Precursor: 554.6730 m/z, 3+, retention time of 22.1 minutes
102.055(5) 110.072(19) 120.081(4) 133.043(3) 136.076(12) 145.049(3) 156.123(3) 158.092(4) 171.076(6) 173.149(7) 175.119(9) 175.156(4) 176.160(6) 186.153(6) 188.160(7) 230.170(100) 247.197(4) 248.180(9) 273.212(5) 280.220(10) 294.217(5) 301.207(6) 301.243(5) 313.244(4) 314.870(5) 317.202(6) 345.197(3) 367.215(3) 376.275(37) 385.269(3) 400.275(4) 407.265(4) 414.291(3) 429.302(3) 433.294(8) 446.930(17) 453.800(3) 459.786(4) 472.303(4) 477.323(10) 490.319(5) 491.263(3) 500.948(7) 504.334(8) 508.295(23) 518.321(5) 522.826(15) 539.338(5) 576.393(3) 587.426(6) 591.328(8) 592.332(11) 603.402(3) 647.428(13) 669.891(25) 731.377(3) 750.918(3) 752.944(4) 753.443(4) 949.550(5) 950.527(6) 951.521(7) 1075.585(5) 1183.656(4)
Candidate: (+229.16)-K(+229.16)PESN(+0.98)AVTK(+229.16) (high, 98%)
Modified residues: a TMT 6/10/11-plex tag on the N-terminus, a TMT 6/10/11-plex tag on K1, deamidation on N5 and a TMT 6/10/11-plex tag on K9 | Formula: C65[13C]12H131N14[15N]3O22 | Calculated monoisotopic mass: 1660.9968 Da | Mass error: +0.2 ppm | Share of listed intensity explained: 39% | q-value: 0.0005 | Species: Homo sapiens
Matched peaks: immonium E (102.055), intact tag (230.170), b1^2 (294.217), y1 (376.275), b3^2 (407.265), y2 (477.323), b5^2 (508.295), y3 (576.393), b1 (587.426), y4 (647.428), y8 (1075.585)

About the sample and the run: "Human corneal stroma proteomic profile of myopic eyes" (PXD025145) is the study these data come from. The sample was sourced from Homo sapiens. The sample: run type: fraction series; material: corneal stroma tissue (surgical lenticule); clinical group: myopia; tmt channels: low myopia (3 pools) and high myopia (3 pools); fraction: fraction 8. Protein digestion was performed with trypsin. Peptides were fragmented with HCD and the spectra were recorded on Q Exactive.